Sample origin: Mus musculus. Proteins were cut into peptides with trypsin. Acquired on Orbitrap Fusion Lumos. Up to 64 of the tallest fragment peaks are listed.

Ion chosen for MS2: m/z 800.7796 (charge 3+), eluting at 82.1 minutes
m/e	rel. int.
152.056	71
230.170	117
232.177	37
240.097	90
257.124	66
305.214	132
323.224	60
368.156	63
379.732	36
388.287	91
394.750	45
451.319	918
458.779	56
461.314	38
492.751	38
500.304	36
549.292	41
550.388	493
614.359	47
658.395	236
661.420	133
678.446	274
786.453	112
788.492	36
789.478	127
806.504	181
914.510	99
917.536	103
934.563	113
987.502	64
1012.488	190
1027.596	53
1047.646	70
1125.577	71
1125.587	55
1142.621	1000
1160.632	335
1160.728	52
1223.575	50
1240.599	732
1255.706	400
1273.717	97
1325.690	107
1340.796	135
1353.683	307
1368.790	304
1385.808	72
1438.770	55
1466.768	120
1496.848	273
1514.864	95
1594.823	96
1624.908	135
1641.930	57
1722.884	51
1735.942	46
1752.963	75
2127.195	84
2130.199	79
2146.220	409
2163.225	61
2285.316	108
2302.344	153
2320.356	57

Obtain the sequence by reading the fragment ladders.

Neutral precursor mass: 2399.317 Da, from m/z 800.7796 at charge 3+.

Beginning at water plus a proton (19.018), read the y ions from the C-terminus:
y1 451.319: +432.301 = K(+304.21)
y2 550.388: +99.069 = V
y3 678.446: +128.058 = Q
y4 806.504: +128.058 = Q
y5 934.563: +128.059 = Q
y6 1047.646: +113.083 = L/I
y7 1160.728: +113.082 = L/I
Beyond the last y ion, up to the whole peptide (MH+): 1239.60 = a gap, not read here

With a proton (1.007) as the starting point, the b ladder from the N-terminus reads:
b1 461.314: +460.307 = R with the terminal +304.21
b 1012.488: +551.174 = a gap, not read here
b 1125.577: +113.089 = L/I
b 1240.599: +115.022 = D
b 1353.683: +113.084 = L/I
b 1466.768: +113.085 = L/I
b 1594.823: +128.055 = Q
b 1722.884: +128.061 = Q
Last b ion to MH+ minus water: 659.43 = a gap, not read here

From these steps alone: (+304.21)-R(551.174 Da)LDLLQQQVK(+304.21). Mass does not tell L from I, so L stands for either.

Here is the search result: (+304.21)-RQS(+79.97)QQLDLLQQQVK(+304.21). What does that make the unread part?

- QS(+79.97)QQ: calculated 551.174, observed 551.174
The whole peptide comes to 2399.318 Da, against 2399.317 measured.

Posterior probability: 99%
Explained peaks:
257.124  QQ internal
305.214  intact tag
451.319  y1
461.314  b1
550.388  y2
658.395  b3-H3PO4
661.420  y3-NH3
678.446  y3
786.453  b4-H3PO4
788.492  y4-H2O
789.478  y4-NH3
806.504  y4
914.510  b5-H3PO4
917.536  y5-NH3
934.563  y5
1012.488  b5
1027.596  b6-H3PO4
1047.646  y6
1125.577  b6
1142.621  b7-H3PO4
1160.728  y7
1223.575  b7-NH3
1240.599  b7
1255.706  b8-H3PO4
1325.690  a8
1353.683  b8
1368.790  b9-H3PO4
1438.770  a9
1466.768  b9
1496.848  b10-H3PO4
1594.823  b10
1624.908  b11-H3PO4
1722.884  b11
1752.963  b12-H3PO4